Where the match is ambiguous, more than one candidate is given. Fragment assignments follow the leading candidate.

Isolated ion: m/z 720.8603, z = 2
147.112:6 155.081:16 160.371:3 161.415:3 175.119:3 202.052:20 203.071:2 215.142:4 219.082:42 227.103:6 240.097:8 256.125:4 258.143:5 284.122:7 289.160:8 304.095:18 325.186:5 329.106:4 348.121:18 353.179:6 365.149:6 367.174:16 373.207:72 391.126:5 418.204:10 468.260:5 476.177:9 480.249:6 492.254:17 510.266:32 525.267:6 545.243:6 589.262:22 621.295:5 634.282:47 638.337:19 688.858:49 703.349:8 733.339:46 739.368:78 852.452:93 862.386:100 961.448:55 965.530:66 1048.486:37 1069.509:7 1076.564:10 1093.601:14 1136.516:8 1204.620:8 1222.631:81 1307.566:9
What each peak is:
852.452  y7
1222.631  y10
739.368  y6
373.207  y3
965.530  y8
688.858  prec-CH4SO++
219.082  b2
510.266  y4
589.262  b5
348.121  b3
492.254  y4-H2O
367.174  TQH internal
155.081  b2-CH4SO
1093.601  y9
1076.564  y9-NH3
476.177  b4
1204.620  y10-H2O
284.122  b3-CH4SO
147.112  y1
227.103  PE internal
525.267  b5-CH4SO
621.295  y5-NH3
258.143  y2-H2O
Possible identities:
  AM(+15.99)EQLLTQHPEK | confident, 99%
Mods: oxidation on M2
Molecular formula: C61H101N17O21S
Monoisotopic mass: 1439.7079 Da
Bond coverage: 8 of 11
Protein match: Alpha,alpha-trehalose-phosphate synthase [UDP-forming] 5 (TPS5, O23617)
Residues: 355-366
Neutral mass: 1439.706 Da
Order not fixed by the main ion series: A1-M2, T7-Q8, P10-E11

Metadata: The biological material was derived from Arabidopsis thaliana. Proteolysis was carried out with trypsin.